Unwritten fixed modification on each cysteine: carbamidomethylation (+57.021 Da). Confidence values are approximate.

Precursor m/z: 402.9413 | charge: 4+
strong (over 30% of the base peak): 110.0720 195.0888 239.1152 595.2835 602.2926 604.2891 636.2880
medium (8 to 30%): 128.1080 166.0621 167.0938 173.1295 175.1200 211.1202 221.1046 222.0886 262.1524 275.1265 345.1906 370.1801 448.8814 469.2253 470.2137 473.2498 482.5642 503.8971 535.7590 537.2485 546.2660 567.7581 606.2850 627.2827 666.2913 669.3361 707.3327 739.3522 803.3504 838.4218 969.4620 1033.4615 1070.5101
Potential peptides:
  VTHHTMVHEQM(+15.99)SR 0.99
Modified residues: oxidation on M11
Theoretical neutral mass: 1607.7297 Da
Precursor error: +4.0 ppm
Bonds covered: 11 of 12
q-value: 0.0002
Protein match: Citrate synthase (gltA, Q2K8X4)
Position in protein: 108-120
Organism: Rhizobium etli
Observed mass: 1607.736 Da
Stretches of unproven order: Q10-M11
Ion assignments: immonium H at 110.0720, a2 at 173.1295, y1 at 175.1200, y2 at 262.1524, y3-64 at 345.1906, int(HTMV) at 469.2253, y11^3 at 470.2137, y4-64 at 473.2498, y12^3 at 503.8971, y9-64^2 at 535.7590, y4 at 537.2485, y9^2 at 567.7581, y5-64 at 602.2926, y10-64^2 at 604.2891, y10-18^2 at 627.2827, y10^2 at 636.2880, y5 at 666.2913, b6 at 707.3327, y6-64 at 739.3522, y6 at 803.3504, y7-64 at 838.4218, y8-64 at 969.4620, y8 at 1033.4615, y9-64 at 1070.5101

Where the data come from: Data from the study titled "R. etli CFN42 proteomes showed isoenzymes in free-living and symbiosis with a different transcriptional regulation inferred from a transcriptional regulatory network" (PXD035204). Taxonomy: Rhizobium etli CFN 42. The sample: strain: CFN42; material: bacteroids from root nodules; setting: symbiosis with Phaseolus vulgaris; time: 18 days post-inoculation. The proteins underwent trypsin digestion. Mass spectrometer LTQ, fragmentation HCD.